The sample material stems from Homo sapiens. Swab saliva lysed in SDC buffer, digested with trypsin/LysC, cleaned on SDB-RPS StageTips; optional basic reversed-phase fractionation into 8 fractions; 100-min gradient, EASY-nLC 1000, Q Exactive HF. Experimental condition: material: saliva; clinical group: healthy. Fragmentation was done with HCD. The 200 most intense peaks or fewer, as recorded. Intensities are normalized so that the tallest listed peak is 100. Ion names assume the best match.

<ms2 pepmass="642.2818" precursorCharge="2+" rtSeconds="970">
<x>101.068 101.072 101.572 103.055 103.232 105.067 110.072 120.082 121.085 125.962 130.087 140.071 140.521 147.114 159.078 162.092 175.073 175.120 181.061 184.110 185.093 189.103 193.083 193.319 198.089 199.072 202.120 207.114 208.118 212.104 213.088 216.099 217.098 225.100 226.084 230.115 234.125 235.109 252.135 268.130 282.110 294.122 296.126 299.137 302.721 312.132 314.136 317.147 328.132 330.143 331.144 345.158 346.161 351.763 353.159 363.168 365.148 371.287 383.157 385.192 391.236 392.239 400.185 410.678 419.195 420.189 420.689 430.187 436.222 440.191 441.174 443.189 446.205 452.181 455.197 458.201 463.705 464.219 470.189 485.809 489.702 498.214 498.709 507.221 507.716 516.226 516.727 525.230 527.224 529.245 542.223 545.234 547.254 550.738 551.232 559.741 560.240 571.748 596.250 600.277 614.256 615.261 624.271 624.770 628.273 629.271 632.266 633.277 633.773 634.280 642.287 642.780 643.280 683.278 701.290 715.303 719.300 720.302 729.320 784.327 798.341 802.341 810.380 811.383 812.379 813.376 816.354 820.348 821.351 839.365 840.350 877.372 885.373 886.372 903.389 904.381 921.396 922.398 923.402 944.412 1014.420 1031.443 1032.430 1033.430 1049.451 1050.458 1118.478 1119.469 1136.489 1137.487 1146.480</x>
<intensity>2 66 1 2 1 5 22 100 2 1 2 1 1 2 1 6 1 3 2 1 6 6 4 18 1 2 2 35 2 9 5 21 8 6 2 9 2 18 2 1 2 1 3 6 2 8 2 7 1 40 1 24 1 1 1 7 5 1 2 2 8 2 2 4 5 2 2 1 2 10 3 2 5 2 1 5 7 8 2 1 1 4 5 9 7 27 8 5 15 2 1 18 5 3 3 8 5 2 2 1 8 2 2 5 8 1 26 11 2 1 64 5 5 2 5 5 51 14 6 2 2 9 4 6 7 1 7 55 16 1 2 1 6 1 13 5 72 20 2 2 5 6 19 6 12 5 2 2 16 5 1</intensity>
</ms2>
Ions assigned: 193.083 y2 +SS; 330.143 y3 +H; 458.201 y4 +Q; 545.234 y5 +S; 632.266 y6 +S; 719.300 y7 +S; 820.348 y8 +T; 410.678 y8^2; 921.396 y9 +T; 1049.451 y10 +Q; 525.230 y10^2; 1136.489 y11 +S; 235.109 b2 +FS; 363.168 b3 +Q; 464.219 b4 +T; 175.073 y2-H2O; 312.132 y3-H2O; 440.191 y4-H2O; 441.174 y4-NH3; 527.224 y5-H2O; 614.256 y6-H2O; 701.290 y7-H2O; 802.341 y8-H2O; 903.389 y9-H2O; 1031.443 y10-H2O; 1032.430 y10-NH3; 516.226 y10-H2O^2; 1118.478 y11-H2O; 1119.469 y11-NH3; 559.741 y11-H2O^2; 217.098 b2-H2O; 345.158 b3-H2O; 446.205 b4-H2O; 547.254 b5-H2O; 207.114 a2; 436.222 a4; 198.089 int. SQ-H2O; 202.120 int. QT-CO; 212.104 int. QT-H2O; 216.099 int. SQ; 225.100 int. HS; 230.115 int. QT; 299.137 int. SQT-H2O; 317.147 int. SQT; 353.159 int. SQH; 101.072 imm Q; 110.072 imm H; 120.082 imm F; 121.085 imm F M+1; 208.118 a2 M+1; 331.144 y3 M+1; 346.161 b3-H2O M+1; 516.727 y10-H2O^2 M+1; 560.240 y11-H2O^2 M+1; 615.261 y6-H2O M+1; 720.302 y7 M+1; 821.351 y8 M+1; 922.398 y9 M+1; 923.402 y9 M+2; 1033.430 y10-NH3 M+1; 1050.458 y10 M+1; 1137.487 y11 M+1
Best hit: FSQTTSSSQHSS
Probability correct: 99%
Competing matches: none found
Modified residues: none | Formula: C51H78N16O23 | Explained intensity: 72% | Taxon: Homo sapiens | Stretches of unproven order: none